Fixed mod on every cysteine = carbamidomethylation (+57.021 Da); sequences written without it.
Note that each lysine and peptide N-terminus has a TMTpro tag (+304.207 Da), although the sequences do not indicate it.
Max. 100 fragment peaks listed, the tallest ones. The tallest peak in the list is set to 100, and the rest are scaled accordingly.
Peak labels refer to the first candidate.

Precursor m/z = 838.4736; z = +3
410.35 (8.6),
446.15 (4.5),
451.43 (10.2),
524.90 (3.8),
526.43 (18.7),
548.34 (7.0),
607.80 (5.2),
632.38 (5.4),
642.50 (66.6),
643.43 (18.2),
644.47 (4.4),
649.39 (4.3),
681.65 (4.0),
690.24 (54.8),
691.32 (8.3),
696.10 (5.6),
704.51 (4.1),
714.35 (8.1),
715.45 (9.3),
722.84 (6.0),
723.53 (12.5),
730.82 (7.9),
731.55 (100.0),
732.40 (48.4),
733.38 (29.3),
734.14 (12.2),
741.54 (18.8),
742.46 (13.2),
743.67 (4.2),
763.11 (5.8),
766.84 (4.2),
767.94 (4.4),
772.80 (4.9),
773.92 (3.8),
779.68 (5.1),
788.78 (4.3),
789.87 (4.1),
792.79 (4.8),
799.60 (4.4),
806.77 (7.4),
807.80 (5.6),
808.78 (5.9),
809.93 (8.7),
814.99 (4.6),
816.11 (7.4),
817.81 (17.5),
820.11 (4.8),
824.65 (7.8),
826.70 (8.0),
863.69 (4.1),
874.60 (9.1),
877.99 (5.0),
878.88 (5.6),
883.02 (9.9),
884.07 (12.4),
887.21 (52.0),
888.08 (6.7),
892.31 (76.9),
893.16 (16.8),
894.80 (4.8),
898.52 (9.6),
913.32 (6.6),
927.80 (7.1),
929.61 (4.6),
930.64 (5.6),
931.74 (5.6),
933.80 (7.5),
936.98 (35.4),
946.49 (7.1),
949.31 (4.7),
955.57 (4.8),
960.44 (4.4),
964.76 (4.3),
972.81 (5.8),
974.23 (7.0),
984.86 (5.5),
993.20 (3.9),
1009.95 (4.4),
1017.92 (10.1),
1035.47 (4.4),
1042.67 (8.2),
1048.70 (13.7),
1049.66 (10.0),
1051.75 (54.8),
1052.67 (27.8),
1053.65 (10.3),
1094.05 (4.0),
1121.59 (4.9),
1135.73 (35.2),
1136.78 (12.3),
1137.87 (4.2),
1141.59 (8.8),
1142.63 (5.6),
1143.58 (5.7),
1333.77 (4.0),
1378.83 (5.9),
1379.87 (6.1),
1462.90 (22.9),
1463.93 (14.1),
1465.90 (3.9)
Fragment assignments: y6 = 642.50 | y7 +V = 741.54 | y10 +PNV = 1051.75 | y10(2+) = 526.43 | y13 +PTE = 1378.83 | y13(2+) = 690.24 | y14 +S = 1465.90 | y15(2+) +Y = 814.99 | y17(2+) +PG = 892.31 | b4 = 731.55 | b7 +PGY = 1048.70 | b8 +S = 1135.73 | b10 +PT = 1333.77 | b11 +E = 1462.90 | b14(2+) +PNV = 887.21 | b15(2+) +V = 936.98 | y17-H2O(2+) = 883.02 | y6 isotope = 643.43 | b4 isotope = 732.40 | b7 isotope = 1049.66 | y10 isotope = 1052.67 | b8 isotope = 1136.78 | y13 isotope = 1379.87 | b11 isotope = 1463.93
Peptide: VDLVPGYSPTEPNVVPVSALR [secure, 99%]
Calculated mass: 2512.3862 Da; Mass error: +5.1 ppm; Explained intensity: 58%; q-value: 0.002; Protein: Putative GTP-binding protein 6 (GTPBP6, O43824); Taxon: Homo sapiens; Order not fixed by the main ion series: V1-V4, P5-G6, P9-T10, P12-V14, P16-R21

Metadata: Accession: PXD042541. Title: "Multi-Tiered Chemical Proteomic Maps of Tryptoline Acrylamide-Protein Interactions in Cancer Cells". The analysed material came from Homo sapiens. Protease used: trypsin. The fragmentation method was CID. Low-resolution MS/MS; allow 0.5 m/z on fragment masses.